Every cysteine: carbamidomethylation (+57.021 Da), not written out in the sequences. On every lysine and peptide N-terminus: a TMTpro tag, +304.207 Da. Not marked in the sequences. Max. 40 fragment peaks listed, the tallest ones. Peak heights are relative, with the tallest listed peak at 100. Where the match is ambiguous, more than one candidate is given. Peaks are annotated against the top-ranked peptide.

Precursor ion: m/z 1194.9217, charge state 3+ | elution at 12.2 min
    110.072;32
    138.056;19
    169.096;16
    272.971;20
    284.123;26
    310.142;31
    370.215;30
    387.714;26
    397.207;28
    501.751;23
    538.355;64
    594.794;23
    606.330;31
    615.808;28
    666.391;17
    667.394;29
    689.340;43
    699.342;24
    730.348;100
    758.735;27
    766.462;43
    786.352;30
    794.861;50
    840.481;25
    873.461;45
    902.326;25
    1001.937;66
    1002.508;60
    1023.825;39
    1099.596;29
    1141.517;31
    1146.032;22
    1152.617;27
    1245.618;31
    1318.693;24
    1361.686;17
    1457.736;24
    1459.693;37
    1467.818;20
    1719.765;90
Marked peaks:
538.355: y_2
667.394: y_3
766.462: y_4
1099.596: y_7
1467.818: y_11
689.340: b_3
873.461: b_5
1002.508: b_6
501.751: b_6++
615.808: b_8++
1459.693: b_10
730.348: b_10++
794.861: b_11++
1719.765: b_12
1001.937: b_15++
1152.617: y_8-H2O
786.352: b_11-NH3++
1141.517: b_18-H2O++
169.096: int(PA)
284.123: int(PAD)
397.207: int(PADL)
110.072: Imm-H
Proposed sequence: SHCIAEVENDEMPADLPSLAADFVESK
Confidence in the match: 99%
Other candidates: none in contention
Formula: C142[13C]14H246N34[15N]4O53S2
Calculated monoisotopic mass: 3581.7515 Da
Error: -2.3 ppm
Cleavages seen: 13 of 26
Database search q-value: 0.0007
Precursor neutral mass: 3581.743 Da
Order not fixed by the main ion series: S1-C3, I4-A5, V7-E8, N9-D10, P13-D15, P17-A20, A21-F23, S26-K27

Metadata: Organism(s): Homo sapiens. Experimental condition: run type: fraction series; material: spinal cord tissue; extract: high-pH reversed-phase peptide fraction; fraction: 54. Digestion of the proteins employed trypsin. Peptides were fragmented with HCD and the spectra were recorded on Orbitrap Astral.